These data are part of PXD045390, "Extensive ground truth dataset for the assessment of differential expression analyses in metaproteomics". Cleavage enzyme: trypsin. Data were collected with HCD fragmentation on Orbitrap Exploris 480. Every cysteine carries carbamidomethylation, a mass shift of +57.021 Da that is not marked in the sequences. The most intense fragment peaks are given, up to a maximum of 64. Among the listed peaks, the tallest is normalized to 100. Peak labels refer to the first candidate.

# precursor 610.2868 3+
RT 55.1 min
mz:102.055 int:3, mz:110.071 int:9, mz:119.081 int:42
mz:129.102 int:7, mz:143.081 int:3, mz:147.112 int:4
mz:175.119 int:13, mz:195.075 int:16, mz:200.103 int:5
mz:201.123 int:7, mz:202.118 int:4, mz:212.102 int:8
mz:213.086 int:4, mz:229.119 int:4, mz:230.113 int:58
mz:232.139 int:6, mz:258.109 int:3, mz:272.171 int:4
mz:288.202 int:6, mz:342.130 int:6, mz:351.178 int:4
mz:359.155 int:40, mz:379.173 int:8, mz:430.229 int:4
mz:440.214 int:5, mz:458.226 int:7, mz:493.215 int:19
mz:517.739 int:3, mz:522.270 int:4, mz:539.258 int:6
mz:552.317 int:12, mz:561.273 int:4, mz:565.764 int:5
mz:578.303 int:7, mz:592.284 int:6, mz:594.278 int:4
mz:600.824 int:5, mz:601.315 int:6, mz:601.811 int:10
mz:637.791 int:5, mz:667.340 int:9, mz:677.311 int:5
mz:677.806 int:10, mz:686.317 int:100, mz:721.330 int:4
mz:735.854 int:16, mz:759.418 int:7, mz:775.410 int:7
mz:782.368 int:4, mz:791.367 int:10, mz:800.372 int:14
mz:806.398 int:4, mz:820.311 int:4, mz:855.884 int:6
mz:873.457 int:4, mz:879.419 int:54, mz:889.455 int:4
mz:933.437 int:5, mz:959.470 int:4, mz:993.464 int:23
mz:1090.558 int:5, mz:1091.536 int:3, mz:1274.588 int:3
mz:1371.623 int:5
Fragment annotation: y1 +R = 175.119, y4 +YIT = 552.317, y5 +D = 667.340, y6 +D = 782.368, y7 +P = 879.419, y7++ = 440.214, y8 +N = 993.464, y9++ +H = 565.764, y10++ +G = 594.278, y11++ +S = 637.791, y12 +P = 1371.623, y12++ = 686.317, y13++ +V = 735.854, y14++ +E = 800.372, b2 +TQ = 230.113, b3 +E = 359.155, b4 +V = 458.226, y12-H2O++ = 677.311, y12-NH3++ = 677.806, y14-H2O++ = 791.367, y15-NH3++ = 855.884, b2-H2O = 212.102, b2-NH3 = 213.086, b3-NH3 = 342.130, a2 = 202.118, a4 = 430.229, int. EV-CO = 201.123, int. EV = 229.119, int. QE = 258.109, int. PSGH = 379.173, int. PSGHN = 493.215, Imm-E = 102.055, Imm-H = 110.071
Likeliest peptide: TQEVPSGHNPDDYITR
Confidence: 99%
Mods: none
Elemental formula: C77H117N23O29
Calculated mass: 1827.8388 Da
Mass error: -0.1 ppm
Matched intensity: 71%
Bond coverage: 12 of 15
Measured neutral mass: 1827.839 Da
Residues whose order the peaks leave open: T1-Q2, Y13-T15